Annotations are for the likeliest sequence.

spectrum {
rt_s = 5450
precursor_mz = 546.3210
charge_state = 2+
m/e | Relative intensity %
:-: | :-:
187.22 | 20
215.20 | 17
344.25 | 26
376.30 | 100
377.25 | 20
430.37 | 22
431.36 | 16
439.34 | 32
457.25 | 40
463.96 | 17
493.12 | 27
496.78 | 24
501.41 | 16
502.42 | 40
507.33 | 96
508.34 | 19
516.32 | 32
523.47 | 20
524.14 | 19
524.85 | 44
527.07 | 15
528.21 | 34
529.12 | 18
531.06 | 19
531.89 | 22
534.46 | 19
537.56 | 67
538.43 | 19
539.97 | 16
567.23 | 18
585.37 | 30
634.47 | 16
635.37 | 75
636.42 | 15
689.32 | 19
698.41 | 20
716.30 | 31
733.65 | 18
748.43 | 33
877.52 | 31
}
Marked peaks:
* 376.30 = y1+
* 507.33 = y2+
* 635.37 = y3+
* 748.43 = y4+
* 877.52 = y5+
* 215.20 = b2+
* 344.25 = b3+
* 457.25 = b4+
* 585.37 = b5+
* 716.30 = b6+
* 698.41 = b6-H2O+
* 187.22 = a2+
* 439.34 = y5++ or b4-H2O+
* 537.56 = p-H2O++
* 377.25 = y1+ iso1
* 508.34 = y2+ iso1
* 636.42 = y3+ iso1
Rank 1: TIELQMK[+229.1629]
Probability: 0.95
Formula: C45[13C]4H87N10[15N]O14S
Calculated monoisotopic mass: 1090.6259 Da
Mass error: +1.4 ppm

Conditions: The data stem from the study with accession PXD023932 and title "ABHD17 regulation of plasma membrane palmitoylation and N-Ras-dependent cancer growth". The sample was prepared from Homo sapiens. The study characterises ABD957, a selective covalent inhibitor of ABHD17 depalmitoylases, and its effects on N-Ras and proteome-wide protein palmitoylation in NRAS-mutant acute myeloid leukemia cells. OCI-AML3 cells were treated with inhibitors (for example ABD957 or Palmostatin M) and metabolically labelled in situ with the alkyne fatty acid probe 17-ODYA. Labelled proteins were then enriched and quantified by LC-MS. Sample details: strain: OCI-AML3; material: cells. Peptides were produced with trypsin as the protease. Fragment ions were generated by CID. Expect fragment mass errors of up to 0.5 m/z.